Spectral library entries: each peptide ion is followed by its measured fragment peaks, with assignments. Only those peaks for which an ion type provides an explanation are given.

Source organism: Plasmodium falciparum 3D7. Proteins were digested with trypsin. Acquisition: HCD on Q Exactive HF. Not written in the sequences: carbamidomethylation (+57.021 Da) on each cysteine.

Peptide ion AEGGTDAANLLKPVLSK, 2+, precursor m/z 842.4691
129.10;58 "y1-H2O"
130.09;22 "y1-NH3"
147.11;41 "y1"
173.09;26 "a2"
197.13;23 "int. PV"
201.09;26 "b2"
217.08;11 "int. TD"
234.14;36 "y2"
258.11;13 "b3"
299.17;16 "int. ANL"
310.21;16 "int. PVL"
331.13;13 "int. GGTD"
347.23;30 "y3"
543.35;100 "y5"
584.23;19 "b7-H2O"
671.45;35 "y6"
784.53;24 "y7"
900.40;12 "b10"
1011.65;23 "y9"
1082.69;25 "y10"
Probability: 0.99